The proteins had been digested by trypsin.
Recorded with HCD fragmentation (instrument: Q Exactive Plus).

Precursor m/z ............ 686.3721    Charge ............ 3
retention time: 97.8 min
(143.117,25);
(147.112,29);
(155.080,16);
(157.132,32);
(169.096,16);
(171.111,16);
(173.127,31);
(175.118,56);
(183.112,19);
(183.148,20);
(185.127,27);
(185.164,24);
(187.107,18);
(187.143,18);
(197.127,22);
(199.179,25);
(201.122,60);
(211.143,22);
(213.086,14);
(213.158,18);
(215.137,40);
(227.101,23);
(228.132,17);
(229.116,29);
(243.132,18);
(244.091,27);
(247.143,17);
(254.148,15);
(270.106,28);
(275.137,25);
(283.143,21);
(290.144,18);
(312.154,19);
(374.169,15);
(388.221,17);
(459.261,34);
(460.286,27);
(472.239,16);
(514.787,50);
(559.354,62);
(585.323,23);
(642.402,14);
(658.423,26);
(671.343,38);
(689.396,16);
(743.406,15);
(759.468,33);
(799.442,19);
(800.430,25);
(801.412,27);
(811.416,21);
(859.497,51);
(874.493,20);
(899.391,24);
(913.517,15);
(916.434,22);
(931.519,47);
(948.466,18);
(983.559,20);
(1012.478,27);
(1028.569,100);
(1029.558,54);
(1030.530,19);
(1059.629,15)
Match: LN[Deamidated]KDIPEFAPGDTVVVSVR (90%)
Modified residues: deamidation on N2 | Molecular formula: C92H149N23O30 | Theoretical neutral mass: 2056.0841 Da | Matched intensity: 37% | Bond coverage: 12 of 18
Peaks accounted for: 175.118 (y1) | 201.122 (a2) | 229.116 (b2) | 270.106 (int(PGD)) | 374.169 (int(PEF)) | 460.286 (y4) | 472.239 (b4) | 514.787 (y10++) | 559.354 (y5) | 585.323 (b5) | 658.423 (y6) | 759.468 (y7) | 811.416 (b7) | 874.493 (y8) | 913.517 (y9-H2O) | 931.519 (y9) | 1028.569 (y10)